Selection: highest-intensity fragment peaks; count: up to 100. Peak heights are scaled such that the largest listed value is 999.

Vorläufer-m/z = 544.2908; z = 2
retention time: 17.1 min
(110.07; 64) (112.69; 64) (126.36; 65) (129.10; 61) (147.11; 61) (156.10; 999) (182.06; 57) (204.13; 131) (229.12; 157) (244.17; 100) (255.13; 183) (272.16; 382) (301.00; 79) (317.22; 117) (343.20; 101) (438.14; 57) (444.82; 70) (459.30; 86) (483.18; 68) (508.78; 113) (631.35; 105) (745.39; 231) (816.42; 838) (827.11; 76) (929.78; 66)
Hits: {"AK(+72.02)ANGDAALGK": "highly likely"}
Modifications: lactylation on K2; Chemical formula: C45H78N14O17; Precursor mass error: +0.1 ppm; Bond coverage: 8 of 10; Measured neutral mass: 1086.567 Da; Order not fixed by the main ion series: G5-D6
Ions assigned: y1 +K 147.11 | y2 +G 204.13 | y3 +L 317.22 | y5 +AA 459.30 | y7 +GD 631.35 | y8 +N 745.39 | y9 +A 816.42 | y10^2+ +K(+72.02) 508.78 | b2 +AK(+72.02) 272.16 | b3 +A 343.20 | y1-H2O 129.10 | b2-NH3 255.13 | a2 244.17

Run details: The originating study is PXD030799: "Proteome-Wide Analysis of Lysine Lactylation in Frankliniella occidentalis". Origin (species): Frankliniella sp. BIOUG14947-G11. Survey of lysine lactylation across the proteome of the western flower thrips, a vector of plant viruses. Whole thrips proteins were digested and lactylated peptides were enriched with an anti-lactyllysine antibody; there are no experimental groups. Sample details: material: whole insect; extract: anti-lactyllysine immunoaffinity enrichment. Cleavage enzyme: trypsin. Instrument and fragmentation method: Q Exactive HF, HCD.